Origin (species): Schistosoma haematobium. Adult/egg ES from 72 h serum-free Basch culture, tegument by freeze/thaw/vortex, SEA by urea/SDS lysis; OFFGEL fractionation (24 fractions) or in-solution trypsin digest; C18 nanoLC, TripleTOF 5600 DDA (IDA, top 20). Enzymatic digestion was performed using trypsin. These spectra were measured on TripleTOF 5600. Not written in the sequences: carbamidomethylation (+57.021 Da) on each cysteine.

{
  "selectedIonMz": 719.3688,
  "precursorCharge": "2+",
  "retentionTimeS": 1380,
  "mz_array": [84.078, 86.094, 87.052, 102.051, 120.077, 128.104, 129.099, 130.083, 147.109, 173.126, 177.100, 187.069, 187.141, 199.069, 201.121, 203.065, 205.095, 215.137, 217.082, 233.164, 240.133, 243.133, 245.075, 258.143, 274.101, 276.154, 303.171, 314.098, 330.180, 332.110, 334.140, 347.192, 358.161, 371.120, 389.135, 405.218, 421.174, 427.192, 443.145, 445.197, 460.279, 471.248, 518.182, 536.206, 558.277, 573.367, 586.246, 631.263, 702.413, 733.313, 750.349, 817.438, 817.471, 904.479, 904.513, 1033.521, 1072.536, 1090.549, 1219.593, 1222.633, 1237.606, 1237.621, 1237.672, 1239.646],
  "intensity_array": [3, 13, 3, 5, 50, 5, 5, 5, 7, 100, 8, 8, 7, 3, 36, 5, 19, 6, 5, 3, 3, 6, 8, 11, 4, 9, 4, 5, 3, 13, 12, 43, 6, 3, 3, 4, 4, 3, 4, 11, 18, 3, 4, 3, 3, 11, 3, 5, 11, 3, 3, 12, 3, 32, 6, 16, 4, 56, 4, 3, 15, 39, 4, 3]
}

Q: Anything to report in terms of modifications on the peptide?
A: No modifications to list.

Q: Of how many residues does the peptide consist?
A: Number of residues: 13.

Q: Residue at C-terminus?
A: K, lysine.

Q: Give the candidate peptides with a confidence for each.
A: {"SIFGESDELIAEK": "confident, 99%"}

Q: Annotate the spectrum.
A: 86.094 = Imm-L/I, 130.083 = y1-NH3, 147.109 = y1, 173.126 = a2, 177.100 = int. FG-CO, 199.069 = int. ES-H2O, 201.121 = b2, 203.065 = int. SD, 205.095 = int. FG, 215.137 = int. EL-CO, 217.082 = int. ES, 243.133 = int. EL, 245.075 = int. DE, 258.143 = y2-H2O, 274.101 = int. GES, 276.154 = y2, 314.098 = int. ESD-H2O, 330.180 = b3-H2O, 332.110 = int. ESD, 334.140 = int. FGE, 347.192 = y3, 358.161 = int. DEL, 389.135 = int. GESD, 405.218 = b4, 421.174 = int. FGES, 445.197 = int. SDEL, 460.279 = y4, 471.248 = int. DELI, 573.367 = y5, 702.413 = y6, 817.438 = y7, 904.479 = y8, 1033.521 = y9, 1072.536 = y10-H2O, 1090.549 = y10, 1219.593 = y11-H2O, 1237.606 = y11